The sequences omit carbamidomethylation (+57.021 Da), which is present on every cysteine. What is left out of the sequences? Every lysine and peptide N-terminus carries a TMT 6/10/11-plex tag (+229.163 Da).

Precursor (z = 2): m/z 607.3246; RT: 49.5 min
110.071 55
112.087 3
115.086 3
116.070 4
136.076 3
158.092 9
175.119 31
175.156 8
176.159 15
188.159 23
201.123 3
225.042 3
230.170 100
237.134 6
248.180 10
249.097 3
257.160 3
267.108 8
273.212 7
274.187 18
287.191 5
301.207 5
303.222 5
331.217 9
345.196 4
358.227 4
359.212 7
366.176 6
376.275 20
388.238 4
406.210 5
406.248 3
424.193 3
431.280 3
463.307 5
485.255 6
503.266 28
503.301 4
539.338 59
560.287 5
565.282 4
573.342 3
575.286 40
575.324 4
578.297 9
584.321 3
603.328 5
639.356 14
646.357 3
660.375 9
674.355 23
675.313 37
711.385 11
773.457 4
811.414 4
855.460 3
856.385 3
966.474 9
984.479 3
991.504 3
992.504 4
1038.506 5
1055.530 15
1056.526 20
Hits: {"GESGDYK": "95%"}
Modified residues: only the fixed ones
Explained intensity: 37%
Protein match: Complement C1q subcomponent subunit B (C1QB, P02746)
Position in protein: 111-117
Protein's organism: Homo sapiens
Precursor neutral mass: 1212.635 Da
Order not shown by the fragments: E2-S3
Matched peaks: 230.170 is tag ion, 539.338 is y2, 675.313 is b5, 503.266 is b3, 376.275 is y1, 711.385 is y4, 485.255 is b3-H2O, 560.287 is b4, 287.191 is b1, 388.238 is a2, 136.076 is imm Y

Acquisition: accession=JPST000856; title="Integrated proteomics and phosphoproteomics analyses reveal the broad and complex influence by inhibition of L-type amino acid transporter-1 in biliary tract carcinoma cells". The origin of the sample is Homo sapiens. Sample details: strain: KKU-100; material: biliary tract cancer cells; extract: whole proteome. The peptides come from proteins digested with trypsin. Run on Q Exactive.